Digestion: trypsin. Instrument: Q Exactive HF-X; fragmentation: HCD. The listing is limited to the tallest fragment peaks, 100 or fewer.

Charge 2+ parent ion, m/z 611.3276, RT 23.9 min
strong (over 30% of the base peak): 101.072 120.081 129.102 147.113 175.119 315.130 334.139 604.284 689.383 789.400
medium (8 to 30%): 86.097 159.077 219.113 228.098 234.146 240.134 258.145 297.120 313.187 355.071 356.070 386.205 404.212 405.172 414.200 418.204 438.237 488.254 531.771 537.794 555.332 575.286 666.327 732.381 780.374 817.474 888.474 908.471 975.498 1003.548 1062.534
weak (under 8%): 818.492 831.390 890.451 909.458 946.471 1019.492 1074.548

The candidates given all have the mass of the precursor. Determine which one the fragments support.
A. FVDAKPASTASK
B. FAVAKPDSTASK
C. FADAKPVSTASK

FADAKPVSTASK (C). The b and y ions that match come to 5 for A, 5 for B and 8 for C.

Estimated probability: 0.99
Ions assigned: imm(F) 120.081 | y1-18 129.102 | y1 147.113 | b2 219.113 | y2 234.146 | b3 334.139 | int(ADAK) 386.205 | y11(2+) 537.794 | y7 689.383 | y8 817.474 | y10 1003.548
Likely also present: LAQKNPMYQK/2 at m/z 610.83, with b3 313.187 | y3 438.237 | y5 666.327 | y6 780.374 | y7 908.471 | b9 1074.548